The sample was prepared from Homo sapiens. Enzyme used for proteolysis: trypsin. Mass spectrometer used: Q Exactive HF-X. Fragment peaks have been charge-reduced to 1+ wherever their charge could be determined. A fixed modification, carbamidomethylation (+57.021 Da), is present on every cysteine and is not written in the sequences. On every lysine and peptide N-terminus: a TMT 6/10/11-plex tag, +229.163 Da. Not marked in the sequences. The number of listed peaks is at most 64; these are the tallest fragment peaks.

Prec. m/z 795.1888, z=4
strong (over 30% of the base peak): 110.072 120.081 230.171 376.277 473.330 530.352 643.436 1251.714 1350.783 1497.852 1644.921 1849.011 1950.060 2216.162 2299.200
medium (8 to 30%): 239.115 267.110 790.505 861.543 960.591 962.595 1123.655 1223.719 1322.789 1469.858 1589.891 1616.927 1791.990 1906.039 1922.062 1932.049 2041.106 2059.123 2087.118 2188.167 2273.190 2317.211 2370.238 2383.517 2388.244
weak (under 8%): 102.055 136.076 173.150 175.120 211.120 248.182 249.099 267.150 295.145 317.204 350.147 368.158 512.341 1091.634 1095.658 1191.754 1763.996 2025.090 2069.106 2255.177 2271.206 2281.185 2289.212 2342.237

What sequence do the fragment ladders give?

Precursor m/z = 795.1888, charge = 4+, neutral mass = 3176.726 Da.

Starting from water plus a proton (19.018), the y series reads from the C-terminus:
y1 376.277: +357.259 = K(+229.16)
y2 473.330: +97.053 = P
y3 530.352: +57.022 = G
y4 643.436: +113.084 = L/I
y5 790.505: +147.069 = F
y6 861.543: +71.038 = A
y7 962.595: +101.052 = T
y8 1091.634: +129.039 = E
From the last y ion to the intact peptide (MH+): 2086.10 = residues left unassigned

The b ladder begins at 1.007 (a proton) and is read from the N-terminus:
b1 317.204: +316.197 = S with the terminal +229.16
b? 960.591: +643.387 = residues left unassigned
b? 1123.655: +163.064 = Y
b? 1251.714: +128.059 = Q
b? 1350.783: +99.069 = V
b? 1497.852: +147.069 = F
b? 1644.921: +147.069 = F
b? 1791.990: +147.069 = F
b? 1849.011: +57.021 = G
b? 1950.060: +101.049 = T
b? 2087.118: +137.058 = H
b? 2216.162: +129.044 = E
b? 2317.211: +101.049 = T
b? 2388.244: +71.033 = A

What the steps support is S<643.387>YQVFFFGTHETAFLGPK; they leave the rest open. Any L could be I.

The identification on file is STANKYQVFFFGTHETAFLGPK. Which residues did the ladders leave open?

TANK(tmt) accounts for the 643.387 gap (calc. 643.386).
Its calculated mass is 3176.727 Da, and the precursor gives 3176.726.

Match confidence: secure, 99%
Fragment assignments: 102.055 E immonium; 110.072 H immonium; 120.081 F immonium; 136.076 Y immonium; 211.120 int TH-CO; 230.171 cleaved tag; 239.115 int TH; 249.099 int HE-H2O; 267.110 int HE; 267.150 int FF-CO; 295.145 int FF; 317.204 b1; 350.147 int THE-H2O; 368.158 int THE; 376.277 y1; 473.330 y2; 512.341 y3-H2O; 530.352 y3; 643.436 y4; 790.505 y5; 861.543 y6; 960.591 b5; 962.595 y7; 1091.634 y8; 1095.658 a6; 1123.655 b6; 1223.719 a7; 1251.714 b7; 1322.789 a8; 1350.783 b8; 1469.858 a9; 1497.852 b9; 1616.927 a10; 1644.921 b10; 1763.996 a11; 1791.990 b11; 1849.011 b12; 1922.062 a13; 1932.049 b13-H2O; 1950.060 b13; 2059.123 a14; 2069.106 b14-H2O; 2087.118 b14; 2188.167 a15; 2216.162 b15; 2289.212 a16; 2299.200 b16-H2O; 2317.211 b16; 2370.238 b17-H2O; 2388.244 b17